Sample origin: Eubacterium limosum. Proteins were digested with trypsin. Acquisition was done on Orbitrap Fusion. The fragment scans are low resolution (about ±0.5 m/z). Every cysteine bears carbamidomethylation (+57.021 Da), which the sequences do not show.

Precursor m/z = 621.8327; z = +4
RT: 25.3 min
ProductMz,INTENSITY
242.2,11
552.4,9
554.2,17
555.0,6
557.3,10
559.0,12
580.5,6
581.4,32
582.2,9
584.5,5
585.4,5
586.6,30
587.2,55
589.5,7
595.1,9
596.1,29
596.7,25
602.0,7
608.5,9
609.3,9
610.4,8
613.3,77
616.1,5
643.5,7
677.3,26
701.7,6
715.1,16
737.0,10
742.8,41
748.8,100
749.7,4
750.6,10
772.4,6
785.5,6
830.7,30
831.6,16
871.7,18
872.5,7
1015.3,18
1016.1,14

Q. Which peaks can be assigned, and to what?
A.
586.6 y5
559.0 y10++
608.5 y11++
701.7 y12++
737.0 y13++
772.4 y14++
871.7 y16++
581.4 y16+++
643.5 y18+++
1015.3 y19++
677.3 y19+++
715.1 y20+++
748.8 y21+++
242.2 b2
557.3 b5

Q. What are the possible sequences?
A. IQTITGEPTAAWVGETDKKPVSR, firm, 99%

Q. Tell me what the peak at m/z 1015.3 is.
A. What appears at m/z 1015.3 is y19++, namely the last 19 residues (TGEPTAAWVGETDKKPVSR), charge 2+.